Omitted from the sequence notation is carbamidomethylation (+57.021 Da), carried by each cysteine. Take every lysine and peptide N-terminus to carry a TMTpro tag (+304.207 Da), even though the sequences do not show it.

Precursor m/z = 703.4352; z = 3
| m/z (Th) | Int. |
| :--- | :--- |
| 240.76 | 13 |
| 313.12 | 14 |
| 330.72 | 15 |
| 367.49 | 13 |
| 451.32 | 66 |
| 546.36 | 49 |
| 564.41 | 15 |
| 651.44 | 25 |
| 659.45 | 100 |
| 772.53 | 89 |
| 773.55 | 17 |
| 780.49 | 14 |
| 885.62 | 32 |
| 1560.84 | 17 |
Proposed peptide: QLLLINESIESIK
Confidence: 99%
Modifications: only the fixed ones; Calculated mass: 2107.2750 Da; Backbone bonds with an ion: 8 of 12; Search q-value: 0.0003; Protein match: Leucine rich adaptor protein 1-like (Lurap1l, Q8K2P1); Species: Mus musculus; Observed mass: 2107.284 Da; Residues whose order the peaks leave open: Q1-L2, N6-I9
Matched peaks: 451.32 y(1), 564.41 y(2), 651.44 y(3), 780.49 y(4), 546.36 b(2), 659.45 b(3), 772.53 b(4), 885.62 b(5)

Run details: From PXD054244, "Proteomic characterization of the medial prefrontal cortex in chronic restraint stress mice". Source organism: Mus musculus. Enzyme: trypsin. Data acquired on Orbitrap Fusion Lumos.